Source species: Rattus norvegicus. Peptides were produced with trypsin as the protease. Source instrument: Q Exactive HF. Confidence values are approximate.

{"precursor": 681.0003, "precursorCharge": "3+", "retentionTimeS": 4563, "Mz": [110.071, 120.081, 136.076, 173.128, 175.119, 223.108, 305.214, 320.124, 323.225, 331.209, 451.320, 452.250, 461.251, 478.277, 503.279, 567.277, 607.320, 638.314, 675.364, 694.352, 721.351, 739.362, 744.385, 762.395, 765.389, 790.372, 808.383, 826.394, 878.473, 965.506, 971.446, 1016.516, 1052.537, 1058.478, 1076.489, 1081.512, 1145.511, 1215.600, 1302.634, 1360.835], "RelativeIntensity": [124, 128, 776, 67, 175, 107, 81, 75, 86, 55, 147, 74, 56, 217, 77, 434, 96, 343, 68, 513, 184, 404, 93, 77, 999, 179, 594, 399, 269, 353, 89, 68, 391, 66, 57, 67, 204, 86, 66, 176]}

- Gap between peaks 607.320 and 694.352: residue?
  Taking the difference yields 87.032, in agreement with serine (S), residue mass 87.032.

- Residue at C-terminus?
  Arginine, symbol R.

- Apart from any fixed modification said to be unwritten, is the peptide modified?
  Yes; a TMTpro tag on the N-terminus and oxidation on M1.

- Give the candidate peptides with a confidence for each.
  1. [+304.2071]-M[+15.9949]DATSYSSIASEFGVR, 0.99

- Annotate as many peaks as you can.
  175.119 y1 | 331.209 y3 | 478.277 y4 | 607.320 y5 | 694.352 y6 | 765.389 y7 | 878.473 y8 | 965.506 y9 | 1052.537 y10 | 1215.600 y11 | 1302.634 y12 | 452.250 b1 | 567.277 b2 | 638.314 b3 | 739.362 b4 | 826.394 b5 | 1076.489 b7 | 461.251 y4-NH3 | 503.279 b2-CH4SO | 675.364 b4-CH4SO | 721.351 b4-H2O | 762.395 b5-CH4SO | 808.383 b5-H2O | 971.446 b6-H2O | 1058.478 b7-H2O | 1145.511 b8-H2O | 120.081 imm. F | 136.076 imm. Y | 305.214 cleaved tag

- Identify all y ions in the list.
  y1, y3, y4, y5, y6, y7, y8, y9, y10, y11 and y12.

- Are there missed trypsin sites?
  None present.

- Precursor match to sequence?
  theoretical_mz=681.0004; error=-0.2 ppm.

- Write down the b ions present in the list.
  b1, b2, b3, b4, b5 and b7.